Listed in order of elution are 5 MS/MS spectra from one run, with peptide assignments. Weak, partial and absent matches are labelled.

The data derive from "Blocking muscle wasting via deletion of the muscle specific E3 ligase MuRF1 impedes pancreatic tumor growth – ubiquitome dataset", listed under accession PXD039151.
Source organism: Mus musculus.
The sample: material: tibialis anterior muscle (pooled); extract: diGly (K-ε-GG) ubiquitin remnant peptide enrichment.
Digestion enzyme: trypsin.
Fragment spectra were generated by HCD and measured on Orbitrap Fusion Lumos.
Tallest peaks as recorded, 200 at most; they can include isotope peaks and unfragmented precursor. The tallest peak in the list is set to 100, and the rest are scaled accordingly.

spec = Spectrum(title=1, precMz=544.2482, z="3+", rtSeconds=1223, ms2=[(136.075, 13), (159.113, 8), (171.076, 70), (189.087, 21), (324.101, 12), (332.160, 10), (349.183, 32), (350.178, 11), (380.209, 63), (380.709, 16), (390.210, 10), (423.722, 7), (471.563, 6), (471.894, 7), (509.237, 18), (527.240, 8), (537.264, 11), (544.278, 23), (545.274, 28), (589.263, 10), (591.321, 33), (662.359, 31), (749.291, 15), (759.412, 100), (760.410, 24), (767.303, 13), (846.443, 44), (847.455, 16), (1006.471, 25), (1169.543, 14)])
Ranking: no confident match

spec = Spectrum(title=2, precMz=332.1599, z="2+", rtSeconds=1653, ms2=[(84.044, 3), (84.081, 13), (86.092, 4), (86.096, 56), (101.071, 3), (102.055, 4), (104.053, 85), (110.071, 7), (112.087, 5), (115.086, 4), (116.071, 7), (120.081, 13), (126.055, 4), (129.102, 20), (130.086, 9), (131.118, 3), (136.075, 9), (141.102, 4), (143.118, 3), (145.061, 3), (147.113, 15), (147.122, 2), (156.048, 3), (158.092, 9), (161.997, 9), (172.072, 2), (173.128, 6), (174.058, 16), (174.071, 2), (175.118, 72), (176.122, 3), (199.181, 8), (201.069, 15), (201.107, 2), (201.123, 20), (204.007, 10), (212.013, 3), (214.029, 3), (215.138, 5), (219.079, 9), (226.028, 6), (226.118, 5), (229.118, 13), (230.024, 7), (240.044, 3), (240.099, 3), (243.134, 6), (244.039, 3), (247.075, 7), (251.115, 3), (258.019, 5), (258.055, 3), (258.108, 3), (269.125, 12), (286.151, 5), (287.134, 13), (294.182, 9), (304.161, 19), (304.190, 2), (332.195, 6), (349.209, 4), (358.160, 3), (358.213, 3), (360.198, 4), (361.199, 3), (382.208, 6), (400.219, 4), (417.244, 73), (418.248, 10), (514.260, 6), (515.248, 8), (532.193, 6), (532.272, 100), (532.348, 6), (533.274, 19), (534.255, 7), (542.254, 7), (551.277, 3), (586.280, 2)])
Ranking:
1) MSSPGGK, 0.40
Fragment annotation: y1 147.113, y4 358.213, y6 532.272, b2 219.079, y1-H2O 129.102, y1-NH3 130.086, y6-H2O 514.260, y6-NH3 515.248, b2-H2O 201.069, imm K-NH3 84.081, imm M 104.053, y6 M+1 533.274

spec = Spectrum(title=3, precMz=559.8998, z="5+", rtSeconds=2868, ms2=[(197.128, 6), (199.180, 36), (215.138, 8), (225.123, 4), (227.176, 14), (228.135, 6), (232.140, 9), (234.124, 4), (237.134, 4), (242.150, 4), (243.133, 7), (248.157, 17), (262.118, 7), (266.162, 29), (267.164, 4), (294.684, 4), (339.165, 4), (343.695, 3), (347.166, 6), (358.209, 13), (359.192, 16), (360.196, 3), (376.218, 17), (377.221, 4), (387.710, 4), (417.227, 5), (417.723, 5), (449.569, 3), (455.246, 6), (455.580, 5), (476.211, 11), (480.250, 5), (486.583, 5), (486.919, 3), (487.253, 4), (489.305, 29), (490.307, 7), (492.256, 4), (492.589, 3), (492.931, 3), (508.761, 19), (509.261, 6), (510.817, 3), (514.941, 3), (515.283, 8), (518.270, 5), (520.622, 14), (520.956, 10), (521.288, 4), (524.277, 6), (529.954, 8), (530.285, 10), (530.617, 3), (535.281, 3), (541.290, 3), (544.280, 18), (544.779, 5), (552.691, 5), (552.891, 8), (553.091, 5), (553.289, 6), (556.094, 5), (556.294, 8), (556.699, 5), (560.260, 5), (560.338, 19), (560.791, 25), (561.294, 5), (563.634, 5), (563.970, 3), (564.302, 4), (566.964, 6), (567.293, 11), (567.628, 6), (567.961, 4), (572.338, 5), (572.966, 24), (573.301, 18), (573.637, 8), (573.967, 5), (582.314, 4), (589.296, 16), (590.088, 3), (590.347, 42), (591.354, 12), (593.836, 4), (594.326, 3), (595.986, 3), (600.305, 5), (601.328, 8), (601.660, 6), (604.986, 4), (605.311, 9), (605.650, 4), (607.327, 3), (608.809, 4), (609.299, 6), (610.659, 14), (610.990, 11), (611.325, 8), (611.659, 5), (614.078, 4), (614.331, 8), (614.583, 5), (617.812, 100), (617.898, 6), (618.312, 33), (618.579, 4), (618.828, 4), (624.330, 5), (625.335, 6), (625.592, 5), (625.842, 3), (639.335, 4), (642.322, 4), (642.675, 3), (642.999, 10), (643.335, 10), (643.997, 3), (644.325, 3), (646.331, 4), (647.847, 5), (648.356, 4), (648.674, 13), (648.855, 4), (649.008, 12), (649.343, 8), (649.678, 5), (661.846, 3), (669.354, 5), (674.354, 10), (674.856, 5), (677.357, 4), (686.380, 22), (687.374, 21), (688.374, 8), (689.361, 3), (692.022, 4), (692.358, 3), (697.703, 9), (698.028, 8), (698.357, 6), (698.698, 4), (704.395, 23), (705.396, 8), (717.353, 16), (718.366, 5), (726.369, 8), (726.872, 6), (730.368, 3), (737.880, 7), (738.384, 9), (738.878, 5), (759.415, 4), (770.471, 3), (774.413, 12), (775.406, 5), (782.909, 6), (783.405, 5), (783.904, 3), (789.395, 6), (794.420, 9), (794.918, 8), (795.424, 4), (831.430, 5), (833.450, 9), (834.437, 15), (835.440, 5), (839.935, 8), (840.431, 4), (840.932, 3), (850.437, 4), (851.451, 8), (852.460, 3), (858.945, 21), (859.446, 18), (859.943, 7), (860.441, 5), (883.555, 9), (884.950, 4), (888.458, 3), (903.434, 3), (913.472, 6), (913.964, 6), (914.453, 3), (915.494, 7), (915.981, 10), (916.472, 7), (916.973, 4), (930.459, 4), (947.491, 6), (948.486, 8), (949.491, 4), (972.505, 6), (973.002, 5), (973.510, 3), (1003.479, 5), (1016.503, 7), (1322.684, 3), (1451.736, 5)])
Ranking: unassigned

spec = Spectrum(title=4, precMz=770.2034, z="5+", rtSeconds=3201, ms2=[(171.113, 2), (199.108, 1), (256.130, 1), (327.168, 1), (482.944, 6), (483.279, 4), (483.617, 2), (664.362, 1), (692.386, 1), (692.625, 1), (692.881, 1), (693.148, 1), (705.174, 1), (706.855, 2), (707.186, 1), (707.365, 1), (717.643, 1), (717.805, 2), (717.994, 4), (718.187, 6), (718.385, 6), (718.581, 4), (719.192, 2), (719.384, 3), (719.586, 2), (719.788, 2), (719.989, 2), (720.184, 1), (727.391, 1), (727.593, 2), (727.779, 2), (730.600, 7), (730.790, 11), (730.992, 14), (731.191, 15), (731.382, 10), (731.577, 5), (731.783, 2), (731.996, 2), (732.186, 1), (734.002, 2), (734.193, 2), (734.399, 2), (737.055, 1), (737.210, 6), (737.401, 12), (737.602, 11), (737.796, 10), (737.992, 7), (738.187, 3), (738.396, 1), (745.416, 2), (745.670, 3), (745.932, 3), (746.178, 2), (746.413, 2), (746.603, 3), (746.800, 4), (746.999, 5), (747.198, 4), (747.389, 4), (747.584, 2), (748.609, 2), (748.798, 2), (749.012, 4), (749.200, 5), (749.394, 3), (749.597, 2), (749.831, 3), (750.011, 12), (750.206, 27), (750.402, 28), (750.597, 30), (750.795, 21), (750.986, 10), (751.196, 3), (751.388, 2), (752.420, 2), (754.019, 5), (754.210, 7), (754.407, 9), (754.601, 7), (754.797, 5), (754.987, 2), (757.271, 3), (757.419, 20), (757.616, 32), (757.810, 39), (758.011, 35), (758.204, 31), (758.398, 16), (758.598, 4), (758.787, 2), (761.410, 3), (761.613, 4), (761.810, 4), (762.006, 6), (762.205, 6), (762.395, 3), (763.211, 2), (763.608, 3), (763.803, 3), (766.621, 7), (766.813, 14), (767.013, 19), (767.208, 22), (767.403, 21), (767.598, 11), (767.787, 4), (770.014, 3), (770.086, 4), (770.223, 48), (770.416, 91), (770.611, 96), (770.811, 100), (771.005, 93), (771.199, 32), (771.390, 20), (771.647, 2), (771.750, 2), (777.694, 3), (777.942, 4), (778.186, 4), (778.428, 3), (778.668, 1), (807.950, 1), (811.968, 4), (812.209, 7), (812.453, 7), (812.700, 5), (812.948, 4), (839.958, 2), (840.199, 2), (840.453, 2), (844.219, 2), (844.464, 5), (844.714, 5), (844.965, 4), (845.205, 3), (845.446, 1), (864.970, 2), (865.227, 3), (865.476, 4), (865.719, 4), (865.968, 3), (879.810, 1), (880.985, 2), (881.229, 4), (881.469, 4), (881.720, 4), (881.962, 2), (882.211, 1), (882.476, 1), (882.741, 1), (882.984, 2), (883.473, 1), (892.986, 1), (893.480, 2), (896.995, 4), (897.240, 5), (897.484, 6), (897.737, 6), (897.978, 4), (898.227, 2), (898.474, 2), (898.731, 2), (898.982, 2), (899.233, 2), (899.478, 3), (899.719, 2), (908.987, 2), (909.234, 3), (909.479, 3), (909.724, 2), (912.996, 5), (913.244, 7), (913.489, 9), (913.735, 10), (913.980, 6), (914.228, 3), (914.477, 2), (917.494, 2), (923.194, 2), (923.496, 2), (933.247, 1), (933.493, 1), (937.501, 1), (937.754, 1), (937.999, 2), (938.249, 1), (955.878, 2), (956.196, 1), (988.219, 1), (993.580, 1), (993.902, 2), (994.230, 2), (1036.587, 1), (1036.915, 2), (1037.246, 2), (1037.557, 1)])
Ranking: unidentified

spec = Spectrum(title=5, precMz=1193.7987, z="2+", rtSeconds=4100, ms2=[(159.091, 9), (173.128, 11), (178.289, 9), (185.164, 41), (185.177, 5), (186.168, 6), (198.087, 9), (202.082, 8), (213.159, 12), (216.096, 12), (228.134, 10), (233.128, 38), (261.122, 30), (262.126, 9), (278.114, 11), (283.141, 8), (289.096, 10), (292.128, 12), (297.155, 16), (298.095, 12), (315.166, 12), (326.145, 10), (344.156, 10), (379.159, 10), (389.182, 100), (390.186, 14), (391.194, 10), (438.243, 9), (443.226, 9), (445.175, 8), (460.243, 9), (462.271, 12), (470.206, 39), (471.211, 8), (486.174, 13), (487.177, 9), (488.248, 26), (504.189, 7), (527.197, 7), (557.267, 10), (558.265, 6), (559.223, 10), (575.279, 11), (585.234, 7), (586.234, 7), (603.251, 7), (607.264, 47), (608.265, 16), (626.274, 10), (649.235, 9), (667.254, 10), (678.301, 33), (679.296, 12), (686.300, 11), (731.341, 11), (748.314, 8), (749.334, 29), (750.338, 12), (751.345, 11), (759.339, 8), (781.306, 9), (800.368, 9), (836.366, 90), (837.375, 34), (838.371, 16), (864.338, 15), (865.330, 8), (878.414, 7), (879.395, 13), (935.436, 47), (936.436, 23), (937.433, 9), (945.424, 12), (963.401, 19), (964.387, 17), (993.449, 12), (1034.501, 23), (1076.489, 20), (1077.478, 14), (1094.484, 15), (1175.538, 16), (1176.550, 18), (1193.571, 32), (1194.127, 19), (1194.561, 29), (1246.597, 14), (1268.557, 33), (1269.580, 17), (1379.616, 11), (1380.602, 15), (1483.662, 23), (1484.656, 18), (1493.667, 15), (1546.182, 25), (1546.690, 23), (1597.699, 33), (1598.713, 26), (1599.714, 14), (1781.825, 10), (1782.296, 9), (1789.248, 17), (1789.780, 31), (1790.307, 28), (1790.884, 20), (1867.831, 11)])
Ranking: unknown